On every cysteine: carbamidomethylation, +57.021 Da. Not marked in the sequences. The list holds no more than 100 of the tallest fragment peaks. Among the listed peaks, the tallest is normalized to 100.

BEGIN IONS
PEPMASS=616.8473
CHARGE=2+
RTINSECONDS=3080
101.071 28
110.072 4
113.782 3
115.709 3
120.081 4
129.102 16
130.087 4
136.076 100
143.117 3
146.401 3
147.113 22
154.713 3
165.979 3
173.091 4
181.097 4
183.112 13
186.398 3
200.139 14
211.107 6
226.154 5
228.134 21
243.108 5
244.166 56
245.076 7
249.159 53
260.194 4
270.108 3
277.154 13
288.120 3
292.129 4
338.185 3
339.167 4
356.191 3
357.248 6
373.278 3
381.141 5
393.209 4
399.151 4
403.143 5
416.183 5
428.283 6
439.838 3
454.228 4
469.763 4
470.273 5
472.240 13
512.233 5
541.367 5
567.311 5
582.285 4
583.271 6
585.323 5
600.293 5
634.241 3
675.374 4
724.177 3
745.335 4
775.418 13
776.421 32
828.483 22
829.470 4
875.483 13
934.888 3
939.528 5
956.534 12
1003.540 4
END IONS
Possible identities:
* LYQGTELALPK (99%)
Chemical formula: C57H93N13O17; Monoisotopic mass: 1231.6812 Da; Matched intensity: 56%; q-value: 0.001; Precursor neutral mass: 1231.680 Da; Order not shown by the fragments: L1-Y2, G4-E6
Peak identities: [(101.071, "immonium Q"), (129.102, "y1-H2O"), (130.087, "y1-NH3"), (136.076, "immonium Y"), (147.113, "y1"), (226.154, "y2-H2O"), (244.166, "y2"), (249.159, "a2"), (270.108, "internal GTE-H2O"), (277.154, "b2"), (288.120, "internal GTE"), (292.129, "internal YQ"), (357.248, "y3"), (428.283, "y4"), (469.763, "y9-H2O++"), (541.367, "y5"), (828.483, "y8"), (939.528, "y9-NH3"), (956.534, "y9")]

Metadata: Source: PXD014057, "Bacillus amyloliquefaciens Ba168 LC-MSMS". Species sampled: Bacillus amyloliquefaciens. Recorded for this sample: strain: Ba168 (CGMCC 6462); material: culture supernatant proteins; medium: inorganic nitrogen medium (glucose, ammonium sulfate); time: 72 h; extract: ammonium sulfate precipitate, tryptic digest. Digestion protease: trypsin. Instrument used: Q Exactive.